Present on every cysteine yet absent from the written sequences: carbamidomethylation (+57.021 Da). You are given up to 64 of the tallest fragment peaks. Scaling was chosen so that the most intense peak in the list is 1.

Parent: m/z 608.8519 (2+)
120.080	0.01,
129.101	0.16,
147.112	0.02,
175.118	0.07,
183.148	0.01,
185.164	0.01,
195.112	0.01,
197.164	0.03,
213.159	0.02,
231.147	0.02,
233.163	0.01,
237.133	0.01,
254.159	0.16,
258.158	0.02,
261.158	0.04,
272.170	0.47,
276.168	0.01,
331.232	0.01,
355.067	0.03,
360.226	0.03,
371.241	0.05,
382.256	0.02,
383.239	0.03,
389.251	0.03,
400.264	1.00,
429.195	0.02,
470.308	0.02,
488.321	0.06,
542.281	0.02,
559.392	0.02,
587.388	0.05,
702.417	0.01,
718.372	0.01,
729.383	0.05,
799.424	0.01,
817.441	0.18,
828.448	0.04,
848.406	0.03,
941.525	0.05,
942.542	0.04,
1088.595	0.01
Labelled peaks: y1 147.112; y3 400.264; y6 729.383; y7 828.448; y8 941.525; y9 1088.595; b2 276.168; b3 389.251; b4 488.321; b5 587.388; b6 702.417; b7 817.441; y1-H2O 129.101; y3-H2O 382.256; y3-NH3 383.239; b2-H2O 258.158; b3-H2O 371.241; b4-H2O 470.308; b7-H2O 799.424; a5 559.392; int LV-CO 185.164; int LV 213.159; int FL-CO 233.163; int PR 254.159; int FL 261.158; int FLV 360.226; int VVDD 429.195; immonium F 120.080
Ranking:
* KFLVVDDPRK (0.99)
Modifications: none; Calculated mass: 1215.6976 Da; Precursor error: -6.8 ppm; Observed mass: 1215.689 Da; Stretches of unproven order: P8-R9

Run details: The biological source of the sample is Homo sapiens. Proteolysis was carried out with trypsin. Fragmentation = HCD.